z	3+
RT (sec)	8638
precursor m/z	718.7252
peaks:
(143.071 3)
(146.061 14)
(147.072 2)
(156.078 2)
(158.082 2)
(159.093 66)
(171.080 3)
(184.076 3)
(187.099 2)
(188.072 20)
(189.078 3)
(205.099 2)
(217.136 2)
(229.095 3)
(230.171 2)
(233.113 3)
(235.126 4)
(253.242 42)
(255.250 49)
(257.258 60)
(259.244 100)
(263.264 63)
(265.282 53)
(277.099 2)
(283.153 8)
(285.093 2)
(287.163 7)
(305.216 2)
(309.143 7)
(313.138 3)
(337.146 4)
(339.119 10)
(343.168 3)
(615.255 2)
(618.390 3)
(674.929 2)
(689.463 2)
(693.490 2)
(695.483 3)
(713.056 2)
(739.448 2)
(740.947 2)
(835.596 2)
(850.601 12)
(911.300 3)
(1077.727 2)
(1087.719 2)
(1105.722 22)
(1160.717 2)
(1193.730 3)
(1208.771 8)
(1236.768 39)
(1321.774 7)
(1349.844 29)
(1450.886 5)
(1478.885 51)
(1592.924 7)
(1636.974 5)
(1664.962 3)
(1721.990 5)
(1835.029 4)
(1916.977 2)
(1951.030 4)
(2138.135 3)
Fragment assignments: 159.093 [imm. W], 1478.885 [b8], 1236.768 [b6], 1349.844 [b7], 1105.722 [b5], 850.601 [b2], 1208.771 [a6], 1636.974 [a9], 1721.990 [b10], 1450.886 [a8], 1664.962 [b9], 713.056 [parent-NH3^3], 1087.719 [b5-H2O], 305.216 [cleaved tag], 1077.727 [a5], 205.099 [y1]
Possible identities:
  [TMTpro]-LK[TMTpro]PGTMIEWGNNW | very strong, 99%
Modified residues: a TMTpro tag on the N-terminus and a TMTpro tag on K2 | Elemental formula: C87[13C]14H154N20[15N]4O25S | Precursor mass error: -2.4 ppm | Share of listed intensity explained: 32% | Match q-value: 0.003 | Order not fixed by the main ion series: L1-K2, P3-T5

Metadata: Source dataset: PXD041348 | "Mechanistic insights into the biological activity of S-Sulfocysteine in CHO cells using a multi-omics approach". The biological material was derived from Cricetulus griseus. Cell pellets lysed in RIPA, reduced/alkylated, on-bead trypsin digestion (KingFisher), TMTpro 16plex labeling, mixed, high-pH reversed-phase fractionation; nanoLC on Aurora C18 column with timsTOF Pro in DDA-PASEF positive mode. Conditions of this sample: run type: fraction series; strain: CHO-K1 GS; material: cells; extract: tryptic peptides, high pH reversed-phase fraction; fraction: fraction 4. Digest: trypsin. The experiment used timsTOF Pro as its mass spectrometer.